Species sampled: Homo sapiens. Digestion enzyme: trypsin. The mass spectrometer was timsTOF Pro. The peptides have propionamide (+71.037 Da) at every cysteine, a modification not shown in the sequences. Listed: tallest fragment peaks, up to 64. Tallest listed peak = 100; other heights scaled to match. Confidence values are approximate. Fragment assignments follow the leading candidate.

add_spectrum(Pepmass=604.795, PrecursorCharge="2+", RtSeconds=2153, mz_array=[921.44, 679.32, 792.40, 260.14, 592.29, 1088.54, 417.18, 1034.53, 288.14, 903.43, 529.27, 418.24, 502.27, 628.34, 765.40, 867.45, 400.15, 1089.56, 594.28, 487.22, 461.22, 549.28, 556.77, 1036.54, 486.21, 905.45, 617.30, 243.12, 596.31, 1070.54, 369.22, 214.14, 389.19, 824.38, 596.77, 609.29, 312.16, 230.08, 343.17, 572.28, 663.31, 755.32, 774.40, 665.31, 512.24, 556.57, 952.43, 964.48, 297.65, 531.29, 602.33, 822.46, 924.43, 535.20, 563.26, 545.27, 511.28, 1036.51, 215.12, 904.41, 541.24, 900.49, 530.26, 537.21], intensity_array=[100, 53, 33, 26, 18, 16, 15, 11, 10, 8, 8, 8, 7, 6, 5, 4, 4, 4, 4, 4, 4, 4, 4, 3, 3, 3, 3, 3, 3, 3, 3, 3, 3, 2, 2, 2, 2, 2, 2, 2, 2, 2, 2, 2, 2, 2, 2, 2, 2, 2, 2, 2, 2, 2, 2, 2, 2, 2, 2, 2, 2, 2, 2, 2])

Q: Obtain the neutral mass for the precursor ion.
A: The m/z less the proton mass (1.00728), all multiplied by 2, is 1207.575 Da.

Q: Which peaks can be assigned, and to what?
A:
ion	m/z
y4	418.24
y5 +C	592.29
y6 +S	679.32
y7 +L	792.40
y8 +E	921.44
y9 +I	1034.53
b2 +CI	288.14
b3 +E	417.18
b4 +L	530.26
b5 +S	617.30
y7-H2O	774.40
y8-H2O	903.43
y8-NH3	904.41
a2	260.14
a3	389.19
a4	502.27

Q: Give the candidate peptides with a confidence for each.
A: CIELSCGSVR 99%

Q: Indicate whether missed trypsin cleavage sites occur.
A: Zero missed sites.

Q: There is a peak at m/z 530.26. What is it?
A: m/z 530.26 is labelled b4, which refers to the first 4 residues (CIEL), charge 1+.